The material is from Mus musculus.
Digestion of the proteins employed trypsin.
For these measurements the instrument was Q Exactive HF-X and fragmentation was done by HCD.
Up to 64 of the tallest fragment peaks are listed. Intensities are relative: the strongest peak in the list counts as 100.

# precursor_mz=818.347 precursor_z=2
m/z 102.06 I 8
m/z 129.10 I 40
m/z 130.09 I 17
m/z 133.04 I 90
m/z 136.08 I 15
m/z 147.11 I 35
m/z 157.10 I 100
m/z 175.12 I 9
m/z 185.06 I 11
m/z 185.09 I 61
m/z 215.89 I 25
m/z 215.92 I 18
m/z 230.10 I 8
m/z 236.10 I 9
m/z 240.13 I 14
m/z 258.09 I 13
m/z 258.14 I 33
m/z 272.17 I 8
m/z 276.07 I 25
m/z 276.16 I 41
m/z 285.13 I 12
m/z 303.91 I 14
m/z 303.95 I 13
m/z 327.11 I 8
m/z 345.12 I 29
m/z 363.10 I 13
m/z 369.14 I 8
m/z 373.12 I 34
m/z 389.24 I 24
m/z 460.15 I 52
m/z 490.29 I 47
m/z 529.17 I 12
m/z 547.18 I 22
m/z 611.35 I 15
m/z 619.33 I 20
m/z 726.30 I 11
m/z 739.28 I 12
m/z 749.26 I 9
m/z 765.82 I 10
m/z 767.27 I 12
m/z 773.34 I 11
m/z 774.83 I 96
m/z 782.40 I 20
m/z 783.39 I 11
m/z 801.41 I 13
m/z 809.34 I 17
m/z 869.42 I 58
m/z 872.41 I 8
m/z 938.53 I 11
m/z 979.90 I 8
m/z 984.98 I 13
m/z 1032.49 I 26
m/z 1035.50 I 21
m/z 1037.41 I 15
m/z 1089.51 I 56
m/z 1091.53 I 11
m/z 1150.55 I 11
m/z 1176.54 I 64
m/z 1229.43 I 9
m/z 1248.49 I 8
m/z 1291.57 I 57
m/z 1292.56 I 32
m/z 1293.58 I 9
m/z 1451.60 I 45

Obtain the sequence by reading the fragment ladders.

For precursor m/z 818.347 and charge 2+: neutral mass 1634.679 Da.

The y-ion series, read from the C-terminus, with a start of 19.018 (water plus a proton):
y1 147.11: +128.09 = K
y2 276.16: +129.05 = E
y3 389.24: +113.08 = L/I
y4 490.29: +101.05 = T
y5 619.33: +129.04 = E
y7 869.42: +250.09 = a gap that may be S + Y (this step gives no order)
y8 1032.49: +163.07 = Y
y9 1089.51: +57.02 = G
y10 1176.54: +87.03 = S
y11 1291.57: +115.03 = D
y12 1451.60: +160.03 = C(+57.02)
From the final y ion to the whole peptide (MH+): 184.09 = a gap that may be P + S (this step gives no order)

The b ions, taken from the N-terminus, build up from a proton (1.007):
b2 185.09: +184.08 = a gap that may be P + S (this step gives no order)
b3 345.12: +160.03 = C(+57.02)
b4 460.15: +115.03 = D
b5 547.18: +87.03 = S
b7 767.27: +220.09 = a gap that may be G + Y (this step gives no order)

Together the steps give [184.08]C(cam)DSGY[250.09]ETLEK, with each open stretch written as its mass. Mass does not tell L from I, so L stands for either.

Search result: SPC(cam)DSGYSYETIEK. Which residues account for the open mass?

The gap of 184.08 is SP, calculated 184.085.
The gap of 250.09 is SY, calculated 250.095.
Calculated mass 1634.677 Da; observed 1634.679 Da.

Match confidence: 0.99
Assigned peaks:
* 102.06 = imm. E
* 129.10 = y1-H2O
* 130.09 = y1-NH3
* 133.04 = imm. C(cam)
* 136.08 = imm. Y
* 147.11 = y1
* 157.10 = a2
* 185.09 = b2
* 230.10 = internal PC(cam)-CO
* 258.09 = internal PC(cam)
* 258.14 = y2-H2O
* 276.07 = internal C(cam)D
* 276.16 = y2
* 327.11 = b3-H2O
* 345.12 = b3
* 363.10 = internal C(cam)DS
* 373.12 = internal PC(cam)D
* 389.24 = y3
* 460.15 = b4
* 490.29 = y4
* 529.17 = b5-H2O
* 547.18 = b5
* 619.33 = y5
* 726.30 = y12++
* 739.28 = a7
* 749.26 = b7-H2O
* 765.82 = y13-H2O++
* 767.27 = b7
* 774.83 = y13++
* 809.34 = p-H2O++
* 869.42 = y7
* 1032.49 = y8
* 1089.51 = y9
* 1176.54 = y10
* 1291.57 = y11
* 1451.60 = y12